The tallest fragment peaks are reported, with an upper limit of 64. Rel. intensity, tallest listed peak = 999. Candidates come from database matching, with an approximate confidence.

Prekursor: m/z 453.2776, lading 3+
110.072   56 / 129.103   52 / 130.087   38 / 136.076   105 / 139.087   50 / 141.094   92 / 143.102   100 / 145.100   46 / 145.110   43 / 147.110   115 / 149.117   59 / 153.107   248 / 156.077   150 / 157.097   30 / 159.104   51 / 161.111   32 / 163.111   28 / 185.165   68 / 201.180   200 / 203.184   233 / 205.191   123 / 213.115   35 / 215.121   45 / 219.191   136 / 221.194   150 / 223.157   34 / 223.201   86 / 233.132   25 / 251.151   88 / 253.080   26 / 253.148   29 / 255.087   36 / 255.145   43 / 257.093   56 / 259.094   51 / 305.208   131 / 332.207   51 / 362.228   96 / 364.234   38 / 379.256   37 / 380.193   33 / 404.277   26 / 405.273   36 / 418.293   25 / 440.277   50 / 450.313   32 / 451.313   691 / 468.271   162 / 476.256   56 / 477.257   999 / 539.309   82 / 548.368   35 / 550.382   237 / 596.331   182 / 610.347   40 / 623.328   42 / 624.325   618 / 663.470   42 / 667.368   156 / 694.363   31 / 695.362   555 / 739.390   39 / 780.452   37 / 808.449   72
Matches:
- (itraq8)-GDFALVK(itraq8) [50%]
- (itraq8)-GDFAIVK(itraq8) [50%]
Peak assignments for the first candidate: y(1) at 451.313, y(2) at 550.382, y(3) at 663.470, b(1) at 362.228, b(2) at 477.257, b(3) at 624.325, b(4) at 695.362, b(5) at 808.449, a(3) at 596.331, a(4) at 667.368, a(5) at 780.452

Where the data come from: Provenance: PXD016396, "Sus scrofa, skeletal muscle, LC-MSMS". Sample: Sus scrofa domesticus. Sample details: run type: fraction series; strain: Duroc x Landrace x Large White crossbred; material: longissimus dorsi skeletal muscle; multiplexed diets: control (1.31% lysine), lysine deficiency (0.83% lysine), lysine rescue, pooled reference; fraction: 14. Proteolysis was carried out with trypsin. MS/MS on Orbitrap Fusion, fragmentation by HCD.